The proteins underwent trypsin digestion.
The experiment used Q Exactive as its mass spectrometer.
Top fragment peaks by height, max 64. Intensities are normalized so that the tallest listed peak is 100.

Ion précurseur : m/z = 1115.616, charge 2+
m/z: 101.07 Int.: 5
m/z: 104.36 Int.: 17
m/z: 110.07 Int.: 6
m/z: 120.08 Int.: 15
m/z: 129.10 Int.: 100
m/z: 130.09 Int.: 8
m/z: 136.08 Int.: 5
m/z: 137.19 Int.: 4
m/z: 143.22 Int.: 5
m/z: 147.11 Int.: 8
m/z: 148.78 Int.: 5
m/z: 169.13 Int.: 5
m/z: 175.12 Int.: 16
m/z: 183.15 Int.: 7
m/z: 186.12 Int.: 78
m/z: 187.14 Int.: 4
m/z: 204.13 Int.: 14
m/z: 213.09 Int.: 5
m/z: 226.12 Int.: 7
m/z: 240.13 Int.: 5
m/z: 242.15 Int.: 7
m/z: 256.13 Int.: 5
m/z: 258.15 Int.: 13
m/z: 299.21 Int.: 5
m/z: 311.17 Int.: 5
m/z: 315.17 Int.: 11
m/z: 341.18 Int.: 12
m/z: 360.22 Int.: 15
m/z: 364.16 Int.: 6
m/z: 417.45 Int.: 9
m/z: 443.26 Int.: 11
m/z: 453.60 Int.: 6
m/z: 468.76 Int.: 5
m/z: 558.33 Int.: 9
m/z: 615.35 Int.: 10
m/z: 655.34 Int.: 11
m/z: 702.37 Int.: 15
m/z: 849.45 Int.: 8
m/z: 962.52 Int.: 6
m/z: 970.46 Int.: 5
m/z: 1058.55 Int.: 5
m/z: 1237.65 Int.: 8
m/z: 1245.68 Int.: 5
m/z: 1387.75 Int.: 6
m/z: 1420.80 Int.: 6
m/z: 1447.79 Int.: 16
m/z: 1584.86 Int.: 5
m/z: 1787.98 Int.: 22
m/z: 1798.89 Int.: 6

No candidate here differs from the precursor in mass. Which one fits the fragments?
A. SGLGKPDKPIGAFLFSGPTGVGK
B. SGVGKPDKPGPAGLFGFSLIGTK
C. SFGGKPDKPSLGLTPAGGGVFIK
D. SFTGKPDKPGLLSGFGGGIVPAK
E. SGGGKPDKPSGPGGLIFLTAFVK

Pick A, SGLGKPDKPIGAFLFSGPTGVGK. For the b and y ions, the match counts are 15 for A, 1 for B, 1 for C, 1 for D and 1 for E.

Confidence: 0.99
Marked peaks:
129.10 → y1-H2O
186.12 → y2-H2O
1787.98 → y18
1447.79 → y15
360.22 → y4
120.08 → F immonium
702.37 → y8
204.13 → y2
258.15 → b3
341.18 → internal-KPD
655.34 → b7
315.17 → b4
443.26 → b5
615.35 → y7
558.33 → y6
1237.65 → y13
147.11 → y1
849.45 → y9
130.09 → y1-NH3
242.15 → internal-IGA
962.52 → y10
256.13 → internal-GPT
240.13 → b3-H2O
299.21 → internal-LGK